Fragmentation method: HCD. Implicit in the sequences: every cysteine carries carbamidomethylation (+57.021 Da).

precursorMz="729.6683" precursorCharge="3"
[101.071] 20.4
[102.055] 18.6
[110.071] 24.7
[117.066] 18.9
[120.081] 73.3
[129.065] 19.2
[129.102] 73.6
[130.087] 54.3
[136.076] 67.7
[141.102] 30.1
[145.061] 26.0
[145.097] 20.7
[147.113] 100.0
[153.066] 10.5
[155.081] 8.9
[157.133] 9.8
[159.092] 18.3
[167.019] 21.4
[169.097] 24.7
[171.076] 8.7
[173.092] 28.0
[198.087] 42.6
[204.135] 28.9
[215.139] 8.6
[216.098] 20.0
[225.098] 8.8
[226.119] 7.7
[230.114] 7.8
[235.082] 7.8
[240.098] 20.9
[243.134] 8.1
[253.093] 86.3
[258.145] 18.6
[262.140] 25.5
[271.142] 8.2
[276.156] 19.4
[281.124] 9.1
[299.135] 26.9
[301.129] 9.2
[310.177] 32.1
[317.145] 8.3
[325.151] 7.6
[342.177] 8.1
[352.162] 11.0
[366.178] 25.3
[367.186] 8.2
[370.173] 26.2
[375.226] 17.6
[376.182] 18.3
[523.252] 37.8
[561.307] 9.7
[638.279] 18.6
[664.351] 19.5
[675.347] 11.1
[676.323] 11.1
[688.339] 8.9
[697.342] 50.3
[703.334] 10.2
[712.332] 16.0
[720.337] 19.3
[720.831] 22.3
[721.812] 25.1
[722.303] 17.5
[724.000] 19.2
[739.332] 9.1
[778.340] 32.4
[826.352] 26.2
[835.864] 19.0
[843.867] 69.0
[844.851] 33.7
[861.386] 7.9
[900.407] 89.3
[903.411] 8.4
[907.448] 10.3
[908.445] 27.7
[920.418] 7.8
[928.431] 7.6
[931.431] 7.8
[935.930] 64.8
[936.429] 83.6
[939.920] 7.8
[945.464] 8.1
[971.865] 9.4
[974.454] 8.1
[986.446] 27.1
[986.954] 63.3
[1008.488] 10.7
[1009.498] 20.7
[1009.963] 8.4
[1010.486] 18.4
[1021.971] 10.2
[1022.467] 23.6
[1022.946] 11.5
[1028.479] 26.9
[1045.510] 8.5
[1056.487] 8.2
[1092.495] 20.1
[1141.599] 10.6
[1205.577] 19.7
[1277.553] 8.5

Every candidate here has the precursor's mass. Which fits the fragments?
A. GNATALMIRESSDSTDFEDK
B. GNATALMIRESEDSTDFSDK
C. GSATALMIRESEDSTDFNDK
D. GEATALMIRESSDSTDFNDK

The answer is C. Matched b and y fragment ions: 2 for A, 2 for B, 17 for C and 8 for D.

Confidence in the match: 99%
Marked peaks:
| m/z | ion |
|---|---|
| 147.113 | y_1 |
| 900.407 | y_15++ |
| 936.429 | y_16++ isotope |
| 129.102 | y_1-H2O |
| 120.081 | immonium F |
| 843.867 | y_14++ |
| 935.930 | y_16++ |
| 986.954 | y_17++ isotope |
| 130.087 | y_1-NH3 |
| 198.087 | b_3-H2O |
| 523.252 | y_4 |
| 778.340 | y_13++ |
| 986.446 | y_17++ |
| 299.135 | b_4-H2O |
| 826.352 | y_7 |
| 145.061 | b_2 |
| 262.140 | y_2 |
| 721.812 | y_12++ |
| 1022.467 | y_18++ isotope |
| 216.098 | b_3 |
| 724.000 | parent-NH3+++ |
| 117.066 | a_2 |
| 638.279 | y_5 |
| 102.055 | immonium E |
| 376.182 | y_3 |
| 722.303 | y_6-NH3 |
| 1021.971 | y_18++ |
| 739.332 | y_6 |
| 317.145 | b_4 |
| 1056.487 | y_19-H2O++ |